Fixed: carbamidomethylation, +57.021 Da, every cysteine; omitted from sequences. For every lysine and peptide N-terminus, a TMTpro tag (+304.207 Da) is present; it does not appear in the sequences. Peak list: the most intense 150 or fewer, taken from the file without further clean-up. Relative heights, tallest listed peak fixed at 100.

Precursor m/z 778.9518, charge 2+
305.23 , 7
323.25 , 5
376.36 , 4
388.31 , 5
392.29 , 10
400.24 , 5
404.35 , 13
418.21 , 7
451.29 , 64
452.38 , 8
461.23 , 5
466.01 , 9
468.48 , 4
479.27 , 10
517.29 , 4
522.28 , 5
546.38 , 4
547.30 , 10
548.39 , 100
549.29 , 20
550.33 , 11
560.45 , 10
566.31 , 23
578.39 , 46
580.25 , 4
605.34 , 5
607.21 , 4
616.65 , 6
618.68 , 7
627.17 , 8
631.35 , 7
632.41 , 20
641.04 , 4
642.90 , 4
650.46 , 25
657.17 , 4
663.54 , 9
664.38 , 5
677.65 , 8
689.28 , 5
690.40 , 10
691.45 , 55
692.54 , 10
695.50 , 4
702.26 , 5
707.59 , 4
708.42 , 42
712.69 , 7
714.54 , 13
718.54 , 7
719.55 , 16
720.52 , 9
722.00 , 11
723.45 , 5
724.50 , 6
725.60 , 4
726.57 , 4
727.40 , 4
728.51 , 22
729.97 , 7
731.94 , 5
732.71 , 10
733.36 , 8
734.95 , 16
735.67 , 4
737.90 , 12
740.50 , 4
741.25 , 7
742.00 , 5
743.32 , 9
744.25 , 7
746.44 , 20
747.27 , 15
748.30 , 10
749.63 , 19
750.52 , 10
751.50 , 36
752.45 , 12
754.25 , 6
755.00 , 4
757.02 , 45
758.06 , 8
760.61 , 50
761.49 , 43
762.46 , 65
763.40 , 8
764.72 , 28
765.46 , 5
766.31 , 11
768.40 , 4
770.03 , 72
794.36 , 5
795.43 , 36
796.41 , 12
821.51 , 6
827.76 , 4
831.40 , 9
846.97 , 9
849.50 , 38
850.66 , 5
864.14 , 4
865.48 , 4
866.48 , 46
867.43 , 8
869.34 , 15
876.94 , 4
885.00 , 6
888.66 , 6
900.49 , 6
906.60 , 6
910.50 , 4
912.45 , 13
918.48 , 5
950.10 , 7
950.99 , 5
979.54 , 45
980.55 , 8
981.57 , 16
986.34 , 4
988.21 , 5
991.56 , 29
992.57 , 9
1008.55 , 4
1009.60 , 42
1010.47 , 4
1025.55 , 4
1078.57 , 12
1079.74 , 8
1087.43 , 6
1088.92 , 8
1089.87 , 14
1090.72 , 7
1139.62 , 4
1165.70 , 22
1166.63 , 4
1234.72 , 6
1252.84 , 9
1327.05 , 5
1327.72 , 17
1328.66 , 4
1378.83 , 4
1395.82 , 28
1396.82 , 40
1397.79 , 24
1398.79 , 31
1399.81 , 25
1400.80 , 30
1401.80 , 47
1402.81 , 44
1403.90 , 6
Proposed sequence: SSVLASCPK
Reliability: 99%
Modified residues: only the fixed ones | Formula: C55[13C]14H119N13[15N]4O20S | Mass error: +0.1 ppm | Bonds covered: 7 of 8 | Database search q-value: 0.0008 | Protein: Transcription factor A, mitochondrial (TFAM, Q00059) | Protein's organism: Homo sapiens | Precursor neutral mass: 1555.889 Da | Stretches of unproven order: P8-K9
Identified fragments:
* 392.29 = b1
* 451.29 = y1 or a2
* 461.23 = b2-H2O
* 479.27 = b2
* 548.39 = y2
* 549.29 = y2 isotope
* 578.39 = b3
* 690.40 = y3-H2O
* 691.45 = b4
* 692.54 = b4 isotope
* 708.42 = y3
* 762.46 = b5
* 763.40 = b5 isotope
* 770.03 = p-H2O++
* 795.43 = y4
* 796.41 = y4 isotope
* 821.51 = a6
* 849.50 = b6
* 850.66 = b6 isotope
* 866.48 = y5
* 867.43 = y5 isotope
* 979.54 = y6
* 980.55 = y6 isotope
* 981.57 = a7
* 991.56 = b7-H2O
* 992.57 = b7-H2O isotope
* 1009.60 = b7
* 1010.47 = b7 isotope
* 1078.57 = y7
* 1079.74 = y7 isotope
* 1165.70 = y8
* 1166.63 = y8 isotope

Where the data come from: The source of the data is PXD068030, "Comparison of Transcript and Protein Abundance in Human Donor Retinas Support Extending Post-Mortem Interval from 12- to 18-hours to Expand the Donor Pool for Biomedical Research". organism=Homo sapiens. Recorded for this sample: material: retina (macular punch inferior to fovea); mixed in multiplex: post-mortem interval 12 h and 18 h, 7 donors; fraction: high pH fraction 29% acetonitrile. Peptides were generated by digestion with trypsin. Tandem mass spectra were obtained on Orbitrap Eclipse by means of CID fragmentation. Low-resolution MS/MS; allow 0.5 m/z on fragment masses.